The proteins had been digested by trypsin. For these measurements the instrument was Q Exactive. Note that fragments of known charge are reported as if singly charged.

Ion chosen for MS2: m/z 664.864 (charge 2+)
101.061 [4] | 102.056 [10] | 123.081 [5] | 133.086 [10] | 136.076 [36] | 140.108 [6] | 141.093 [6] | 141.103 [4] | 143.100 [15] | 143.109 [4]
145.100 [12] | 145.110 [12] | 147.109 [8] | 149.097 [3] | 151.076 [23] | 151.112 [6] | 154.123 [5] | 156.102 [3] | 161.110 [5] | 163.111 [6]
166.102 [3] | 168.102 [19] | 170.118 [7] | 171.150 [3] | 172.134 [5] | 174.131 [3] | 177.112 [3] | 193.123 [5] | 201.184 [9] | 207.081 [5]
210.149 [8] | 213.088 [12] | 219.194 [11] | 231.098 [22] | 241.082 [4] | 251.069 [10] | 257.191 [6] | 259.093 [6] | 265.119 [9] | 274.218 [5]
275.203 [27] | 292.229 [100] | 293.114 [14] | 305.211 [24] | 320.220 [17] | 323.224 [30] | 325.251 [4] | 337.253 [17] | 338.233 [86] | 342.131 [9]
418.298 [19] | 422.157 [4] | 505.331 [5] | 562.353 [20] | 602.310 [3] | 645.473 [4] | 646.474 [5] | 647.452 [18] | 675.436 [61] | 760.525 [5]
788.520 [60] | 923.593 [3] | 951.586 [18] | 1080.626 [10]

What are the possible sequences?
[+304.2054]-ISGLIYEET
Reliability: almost certain, 99%

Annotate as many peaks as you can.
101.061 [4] [?] | 102.056 [10] [y1-H2O] | 123.081 [5] [?] | 133.086 [10] [?] | 136.076 [36] [imm(Y)] | 140.108 [6] [?] | 141.093 [6] [?] | 141.103 [4] [?] | 143.100 [15] [?] | 143.109 [4] [?]
145.100 [12] [?] | 145.110 [12] [?] | 147.109 [8] [?] | 149.097 [3] [?] | 151.076 [23] [?] | 151.112 [6] [?] | 154.123 [5] [?] | 156.102 [3] [?] | 161.110 [5] [?] | 163.111 [6] [?]
166.102 [3] [?] | 168.102 [19] [?] | 170.118 [7] [?] | 171.150 [3] [?] | 172.134 [5] [?] | 174.131 [3] [?] | 177.112 [3] [?] | 193.123 [5] [?] | 201.184 [9] [?] | 207.081 [5] [?]
210.149 [8] [?] | 213.088 [12] [?] | 219.194 [11] [?] | 231.098 [22] [y2-H2O] | 241.082 [4] [?] | 251.069 [10] [?] | 257.191 [6] [?] | 259.093 [6] [?] | 265.119 [9] [?] | 274.218 [5] [?]
275.203 [27] [?] | 292.229 [100] [?] | 293.114 [14] [?] | 305.211 [24] [tag ion] | 320.220 [17] [?] | 323.224 [30] [?] | 325.251 [4] [?] | 337.253 [17] [?] | 338.233 [86] [?] | 342.131 [9] [?]
418.298 [19] [b1] | 422.157 [4] [int. YEE] | 505.331 [5] [b2] | 562.353 [20] [b3] | 602.310 [3] [?] | 645.473 [4] [?] | 646.474 [5] [?] | 647.452 [18] [?] | 675.436 [61] [b4] | 760.525 [5] [a5]
788.520 [60] [b5] | 923.593 [3] [a6] | 951.586 [18] [b6] | 1080.626 [10] [b7]

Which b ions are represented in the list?
b1, b2, b3, b4, b5, b6 and b7.